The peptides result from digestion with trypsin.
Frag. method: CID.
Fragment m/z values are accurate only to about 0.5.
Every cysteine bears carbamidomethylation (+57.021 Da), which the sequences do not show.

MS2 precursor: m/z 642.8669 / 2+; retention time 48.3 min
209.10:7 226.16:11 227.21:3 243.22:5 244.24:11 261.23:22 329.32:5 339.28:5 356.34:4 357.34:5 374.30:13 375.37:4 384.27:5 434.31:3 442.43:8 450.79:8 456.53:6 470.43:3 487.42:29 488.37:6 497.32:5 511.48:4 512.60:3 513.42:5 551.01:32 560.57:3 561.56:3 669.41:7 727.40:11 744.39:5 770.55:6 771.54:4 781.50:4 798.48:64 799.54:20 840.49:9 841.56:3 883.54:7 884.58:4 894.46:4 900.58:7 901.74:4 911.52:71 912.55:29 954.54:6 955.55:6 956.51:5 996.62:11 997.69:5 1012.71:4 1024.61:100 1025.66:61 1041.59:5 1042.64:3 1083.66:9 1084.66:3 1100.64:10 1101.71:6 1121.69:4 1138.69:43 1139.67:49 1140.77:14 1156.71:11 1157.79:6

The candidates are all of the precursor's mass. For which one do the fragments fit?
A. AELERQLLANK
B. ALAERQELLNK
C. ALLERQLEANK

(B)

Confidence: 99%
Peak labels: 243.22: y2-H2O; 244.24: y2-NH3; 261.23: y2; 356.34: y3-H2O; 374.30: y3; 375.37: y3 isotope; 450.79: y7 2+; 470.43: y4-NH3; 487.42: y4; 488.37: y4 isotope; 551.01: y9 2+; 669.41: b6; 727.40: y6-NH3; 744.39: y6; 781.50: b7-NH3; 798.48: b7; 799.54: b7 isotope; 894.46: b8-NH3; 900.58: y7; 901.74: y7 isotope; 911.52: b8; 912.55: b8 isotope; 996.62: a9; 1024.61: b9; 1025.66: b9 isotope; 1083.66: y9-NH3; 1084.66: y9-NH3 isotope; 1100.64: y9; 1101.71: y9 isotope; 1121.69: b10-NH3; 1138.69: b10